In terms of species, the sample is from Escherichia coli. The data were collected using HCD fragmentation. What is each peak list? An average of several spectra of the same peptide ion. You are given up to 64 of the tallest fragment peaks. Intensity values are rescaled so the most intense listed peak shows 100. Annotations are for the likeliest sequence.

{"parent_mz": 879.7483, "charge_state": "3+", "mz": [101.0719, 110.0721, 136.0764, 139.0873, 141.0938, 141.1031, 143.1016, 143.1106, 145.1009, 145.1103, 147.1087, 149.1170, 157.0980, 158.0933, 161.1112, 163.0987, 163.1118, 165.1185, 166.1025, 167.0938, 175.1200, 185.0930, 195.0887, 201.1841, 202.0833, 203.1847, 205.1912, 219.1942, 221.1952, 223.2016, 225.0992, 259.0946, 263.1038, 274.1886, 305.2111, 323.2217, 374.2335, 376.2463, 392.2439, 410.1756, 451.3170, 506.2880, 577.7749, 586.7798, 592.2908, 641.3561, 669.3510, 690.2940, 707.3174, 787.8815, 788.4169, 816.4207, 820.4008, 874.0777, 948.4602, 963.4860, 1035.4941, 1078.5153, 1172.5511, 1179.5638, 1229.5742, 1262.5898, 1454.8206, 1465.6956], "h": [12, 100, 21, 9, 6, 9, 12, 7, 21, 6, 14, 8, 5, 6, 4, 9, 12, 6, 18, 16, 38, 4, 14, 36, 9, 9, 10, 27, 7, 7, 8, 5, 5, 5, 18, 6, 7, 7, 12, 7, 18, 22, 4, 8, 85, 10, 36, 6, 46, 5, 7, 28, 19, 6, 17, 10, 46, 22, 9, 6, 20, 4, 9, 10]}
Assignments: 175.1200 (y1 +R), 274.1886 (y2 +V), 592.2908 (y5 +GC(cam)T), 707.3174 (y6 +N(deam)), 820.4008 (y7 +I), 948.4602 (y8 +Q), 1035.4941 (y9 +S), 1172.5511 (y10 +H), 586.7798 (y10(2+)), 1229.5742 (y11 +G), 392.2439 (b1 +(itraq8)-S), 506.2880 (b2 +N), 669.3510 (b3 +Y), 816.4207 (b4 +F), 963.4860 (b5 +F), 1078.5153 (b6 +D), 1179.5638 (b7 +T), 1465.6956 (b10 +TQG), 158.0933 (y1-NH3), 690.2940 (y6-NH3), 577.7749 (y10-H2O(2+)), 1262.5898 (b8-H2O), 641.3561 (a3), 788.4169 (a4), 874.0777 (p-NH3(3+)), 167.0938 (int GH-CO), 195.0887 (int GH), 225.0992 (int HS), 263.1038 (int FD), 410.1756 (int FFD), 101.0719 (immonium Q), 110.0721 (immonium H), 136.0764 (immonium Y), 305.2111 (tag ion)
Hits: {"(itraq8)-SNYFFDTTQGHSQIN(deam)GC(cam)TVR": "99%"}
Mods: an iTRAQ 8-plex tag on the N-terminus, deamidation on N15 and carbamidomethylation on C17; Molecular formula: C106[13C]7H169N32[15N]O38S; Theoretical neutral mass: 2636.2232 Da; Explained intensity: 69%; Source protein: Tryptophanase (tnaA, P0A853); Location: 132-151; Taxon: Escherichia coli